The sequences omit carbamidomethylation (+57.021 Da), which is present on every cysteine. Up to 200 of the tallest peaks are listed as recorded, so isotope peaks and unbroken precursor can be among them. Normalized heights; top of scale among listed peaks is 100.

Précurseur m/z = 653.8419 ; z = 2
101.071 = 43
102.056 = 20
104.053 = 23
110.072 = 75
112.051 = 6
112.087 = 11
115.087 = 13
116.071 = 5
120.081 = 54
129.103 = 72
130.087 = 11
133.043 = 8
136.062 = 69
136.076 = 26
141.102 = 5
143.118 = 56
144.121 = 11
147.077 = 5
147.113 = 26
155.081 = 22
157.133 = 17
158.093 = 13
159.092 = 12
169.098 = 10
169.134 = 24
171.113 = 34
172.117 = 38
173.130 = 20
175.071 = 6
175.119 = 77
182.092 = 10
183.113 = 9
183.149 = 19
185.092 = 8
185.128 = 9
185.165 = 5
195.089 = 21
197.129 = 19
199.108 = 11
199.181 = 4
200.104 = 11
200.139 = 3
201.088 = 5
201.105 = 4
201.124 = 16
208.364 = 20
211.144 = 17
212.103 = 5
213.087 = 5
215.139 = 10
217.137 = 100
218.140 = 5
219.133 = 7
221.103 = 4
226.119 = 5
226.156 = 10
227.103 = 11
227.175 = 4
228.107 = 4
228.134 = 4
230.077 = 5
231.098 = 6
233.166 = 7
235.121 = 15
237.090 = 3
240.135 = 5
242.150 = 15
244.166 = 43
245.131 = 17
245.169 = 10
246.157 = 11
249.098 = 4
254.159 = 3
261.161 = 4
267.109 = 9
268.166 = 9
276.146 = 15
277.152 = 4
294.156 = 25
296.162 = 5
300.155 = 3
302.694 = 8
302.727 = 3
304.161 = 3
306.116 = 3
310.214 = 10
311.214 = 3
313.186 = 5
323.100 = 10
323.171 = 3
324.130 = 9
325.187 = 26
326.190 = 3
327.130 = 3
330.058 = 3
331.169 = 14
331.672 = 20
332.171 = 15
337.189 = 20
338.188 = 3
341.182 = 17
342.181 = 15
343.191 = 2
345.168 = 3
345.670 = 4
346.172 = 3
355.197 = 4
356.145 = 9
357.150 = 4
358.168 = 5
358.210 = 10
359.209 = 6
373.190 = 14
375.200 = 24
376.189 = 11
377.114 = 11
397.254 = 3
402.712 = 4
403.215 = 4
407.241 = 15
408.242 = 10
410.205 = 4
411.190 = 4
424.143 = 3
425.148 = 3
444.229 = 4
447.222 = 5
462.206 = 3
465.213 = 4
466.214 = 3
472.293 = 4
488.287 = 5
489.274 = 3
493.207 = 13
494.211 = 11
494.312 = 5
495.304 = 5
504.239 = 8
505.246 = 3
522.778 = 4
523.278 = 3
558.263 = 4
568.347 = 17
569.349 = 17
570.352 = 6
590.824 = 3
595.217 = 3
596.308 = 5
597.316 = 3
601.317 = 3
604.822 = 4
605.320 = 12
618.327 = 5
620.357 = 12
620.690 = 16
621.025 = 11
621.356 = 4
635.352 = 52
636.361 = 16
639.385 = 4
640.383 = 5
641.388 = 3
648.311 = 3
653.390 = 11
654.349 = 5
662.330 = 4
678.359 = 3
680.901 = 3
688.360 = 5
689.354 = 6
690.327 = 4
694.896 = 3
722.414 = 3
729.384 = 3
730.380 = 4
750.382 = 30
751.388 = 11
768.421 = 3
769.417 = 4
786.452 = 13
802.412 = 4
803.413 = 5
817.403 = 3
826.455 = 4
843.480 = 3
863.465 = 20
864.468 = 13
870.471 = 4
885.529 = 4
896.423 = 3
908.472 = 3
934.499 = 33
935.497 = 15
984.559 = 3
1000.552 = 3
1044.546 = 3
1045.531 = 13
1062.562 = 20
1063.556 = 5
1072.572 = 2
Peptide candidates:
  MIQALDFIAER (99%)
Modified residues: none
Chemical formula: C58H95N15O17S
Calculated monoisotopic mass: 1305.6751 Da
Mass error: -4.5 ppm
Matched intensity: 30%
Organism: Neurospora crassa
Observed mass: 1305.669 Da
Residues the ladder does not order: M1-I2
Identified fragments: 101.07 is imm. Q; 102.06 is imm. E; 104.05 is imm. M; 112.09 is imm. R-NH3; 120.08 is imm. F; 158.09 is y1-NH3; 175.12 is y1; 217.14 is a2; 218.14 is a2 iso1; 245.13 is b2; 300.16 is internal ALD; 304.16 is y2; 313.19 is internal IQA; 358.17 is y3-NH3; 373.19 is b3; 375.20 is y3; 376.19 is internal LDF; 444.23 is b4; 447.22 is internal ALDF; 488.29 is y4; 489.27 is internal LDFI; 522.78 is y9-H2O++; 523.28 is y9-H2O++ iso1; 618.33 is y5-NH3; 635.35 is y5; 636.36 is y5 iso1; 750.38 is y6; 751.39 is y6 iso1; 863.47 is y7; 864.47 is y7 iso1; 934.50 is y8; 935.50 is y8 iso1; 1044.55 is y9-H2O; 1045.53 is y9-NH3; 1062.56 is y9; 1063.56 is y9 iso1

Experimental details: The material is from Neurospora crassa. Peptides were generated by digestion with trypsin. Instrument = Q Exactive.